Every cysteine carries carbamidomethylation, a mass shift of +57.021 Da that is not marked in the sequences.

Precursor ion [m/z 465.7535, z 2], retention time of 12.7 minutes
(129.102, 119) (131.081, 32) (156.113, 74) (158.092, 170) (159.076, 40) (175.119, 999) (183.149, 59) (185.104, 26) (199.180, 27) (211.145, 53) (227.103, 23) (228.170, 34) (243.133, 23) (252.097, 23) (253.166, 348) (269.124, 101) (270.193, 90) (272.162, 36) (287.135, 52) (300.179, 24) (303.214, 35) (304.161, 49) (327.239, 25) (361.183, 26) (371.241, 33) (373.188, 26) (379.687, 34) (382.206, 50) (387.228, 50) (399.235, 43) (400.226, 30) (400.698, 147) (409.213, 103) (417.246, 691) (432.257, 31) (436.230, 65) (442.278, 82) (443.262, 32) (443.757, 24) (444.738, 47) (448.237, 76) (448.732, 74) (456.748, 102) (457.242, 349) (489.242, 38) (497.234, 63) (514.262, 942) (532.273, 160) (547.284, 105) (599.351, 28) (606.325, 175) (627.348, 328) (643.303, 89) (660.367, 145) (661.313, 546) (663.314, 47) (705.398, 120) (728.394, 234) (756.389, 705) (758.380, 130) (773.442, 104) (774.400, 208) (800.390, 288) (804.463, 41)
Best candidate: LREDLER
Probability: 90%
Runners-up: none
Modified residues: none
Molecular formula: C38H67N13O14
Theoretical neutral mass: 929.4930 Da
Error: -0.6 ppm
Bond coverage: 6 of 6
Observed mass: 929.492 Da
Residues whose order the peaks leave open: none
Fragment annotation: 175.119: y1, 304.161: y2, 417.246: y3, 532.273: y4, 661.313: y5, 409.213: y6²⁺, 270.193: b2, 399.235: b3, 514.262: b4, 627.348: b5, 756.389: b6, 158.092: y1-NH3, 287.135: y2-NH3, 643.303: y5-H2O, 800.390: y6-NH3, 400.698: y6-NH3²⁺, 253.166: b2-NH3, 382.206: b3-NH3, 497.234: b4-NH3, 371.241: a3, 599.351: a5, 728.394: a6, 456.748: prec-H2O²⁺, 457.242: prec-NH3²⁺, 243.133: internal-LE

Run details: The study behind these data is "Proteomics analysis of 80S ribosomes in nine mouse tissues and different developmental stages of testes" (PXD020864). Sampled organism(s): Mus musculus. Sample conditions: material: testis; time: 4 weeks postnatal; extract: 80S ribosome (monosome) proteins. Peptides were produced with trypsin as the protease. Run on Orbitrap Fusion Lumos, fragmented with HCD.